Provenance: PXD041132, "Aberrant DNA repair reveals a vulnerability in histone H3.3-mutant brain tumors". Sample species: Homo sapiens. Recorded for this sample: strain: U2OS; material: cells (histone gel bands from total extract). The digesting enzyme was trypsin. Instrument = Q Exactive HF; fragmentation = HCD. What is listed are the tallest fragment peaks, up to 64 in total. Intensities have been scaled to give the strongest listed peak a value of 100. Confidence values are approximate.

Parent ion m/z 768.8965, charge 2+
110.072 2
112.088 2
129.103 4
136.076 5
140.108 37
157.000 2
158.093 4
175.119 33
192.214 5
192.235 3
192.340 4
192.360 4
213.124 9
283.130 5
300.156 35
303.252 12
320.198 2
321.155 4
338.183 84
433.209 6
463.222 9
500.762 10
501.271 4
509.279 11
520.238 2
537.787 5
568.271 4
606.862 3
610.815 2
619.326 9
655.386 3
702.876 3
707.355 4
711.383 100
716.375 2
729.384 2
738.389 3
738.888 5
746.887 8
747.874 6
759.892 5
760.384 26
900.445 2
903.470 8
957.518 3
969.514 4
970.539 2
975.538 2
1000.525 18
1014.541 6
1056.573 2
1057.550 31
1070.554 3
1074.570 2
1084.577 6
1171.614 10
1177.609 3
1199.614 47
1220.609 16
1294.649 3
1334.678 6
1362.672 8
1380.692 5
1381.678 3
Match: DK[+56.0262]YGPPVRTEYR, 90%
Mods: propionylation on K2; Calculated mass: 1535.7732 Da; Mass error: +3.4 ppm; Share of listed intensity explained: 76%; Cleavages seen: 8 of 11; From protein: Serine/arginine-rich splicing factor 6 (SRSF6, Q13247); Organism: Homo sapiens
Fragment ions: 112.09 imm(R-NH3), 136.08 imm(Y), 158.09 y1-NH3, 175.12 y1, 283.13 b2-NH3, 300.16 b2, 321.16 y2-NH3, 338.18 y2, 463.22 b3, 500.76 y8-NH3²⁺, 509.28 y8²⁺, 520.24 b4, 537.79 y9²⁺, 568.27 y4, 610.82 y10-NH3²⁺, 619.33 y10²⁺, 702.88 y11-NH3²⁺, 707.36 y5-NH3, 711.38 y11²⁺, 759.89 precursor-H2O²⁺, 760.38 precursor-NH3²⁺, 903.47 y7-NH3, 969.51 b8, 1000.53 y8-NH3, 1056.57 y9-H2O, 1057.55 y9-NH3, 1070.55 b9, 1074.57 y9, 1171.61 a10, 1199.61 b10, 1220.61 y10-NH3, 1334.68 a11, 1362.67 b11